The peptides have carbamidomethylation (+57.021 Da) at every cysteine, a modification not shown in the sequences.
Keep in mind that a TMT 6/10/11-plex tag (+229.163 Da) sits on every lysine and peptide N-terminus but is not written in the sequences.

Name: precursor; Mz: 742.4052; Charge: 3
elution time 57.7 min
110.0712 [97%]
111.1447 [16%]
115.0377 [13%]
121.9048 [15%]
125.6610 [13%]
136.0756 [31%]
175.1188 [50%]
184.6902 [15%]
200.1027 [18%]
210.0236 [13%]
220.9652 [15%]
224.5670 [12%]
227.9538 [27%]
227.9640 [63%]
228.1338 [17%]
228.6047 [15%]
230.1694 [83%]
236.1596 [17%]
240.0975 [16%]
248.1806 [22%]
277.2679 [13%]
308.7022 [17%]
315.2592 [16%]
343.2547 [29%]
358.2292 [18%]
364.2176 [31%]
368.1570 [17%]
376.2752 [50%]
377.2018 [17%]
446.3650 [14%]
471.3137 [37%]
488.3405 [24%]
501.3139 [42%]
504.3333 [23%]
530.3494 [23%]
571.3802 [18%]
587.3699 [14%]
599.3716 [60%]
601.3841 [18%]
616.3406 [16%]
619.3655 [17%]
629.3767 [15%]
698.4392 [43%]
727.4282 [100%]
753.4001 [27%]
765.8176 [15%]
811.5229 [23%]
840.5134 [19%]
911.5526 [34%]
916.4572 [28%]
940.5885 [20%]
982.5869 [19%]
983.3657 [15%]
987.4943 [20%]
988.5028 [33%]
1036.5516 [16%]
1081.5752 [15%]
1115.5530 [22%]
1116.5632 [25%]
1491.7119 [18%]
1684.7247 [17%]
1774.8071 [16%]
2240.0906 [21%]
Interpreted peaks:
| m/z | ion |
|---|---|
| 175.1188 | y1 |
| 501.3139 | y4 |
| 616.3406 | y5 |
| 753.4001 | y6 |
| 377.2018 | y6 2+ |
| 916.4572 | y7 |
| 987.4943 | y8 |
| 1115.5530 | y9 |
| 343.2547 | b1 |
| 471.3137 | b2 |
| 599.3716 | b3 |
| 727.4282 | b4 |
| 840.5134 | b5 |
| 911.5526 | b6 |
| 982.5869 | b7 |
| 315.2592 | a1 |
| 571.3802 | a3 |
| 200.1027 | internal AQ |
| 228.1338 | internal NL |
| 110.0712 | imm(H) |
| 136.0756 | imm(Y) |
| 230.1694 | whole tag |
| 1116.5632 | y9 isotope |
Match: IQQQIAAQQAYHDNLVR - firm
Modifications: only the fixed ones
Precursor mass error: +1.0 ppm
Matched intensity: 50%
Backbone bonds with an ion: 14 of 16
Source protein: GH19142p (Dmel\CG17549, Q9VIX6)
Taxon: Drosophila melanogaster
Order not shown by the fragments: N14-V16

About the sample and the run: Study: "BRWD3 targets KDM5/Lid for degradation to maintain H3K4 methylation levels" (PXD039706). Material from Drosophila melanogaster was analysed. Sample conditions: material: embryos; time: 18-24 h after egg laying; extract: anti-HA immunoprecipitation; mixed conditions: BRWD3-HA IP and Oregon-R control IP, 3 replicates each. Enzymatic digestion was performed using trypsin. Mass spectrometer: Orbitrap Fusion. Fragmentation method: HCD.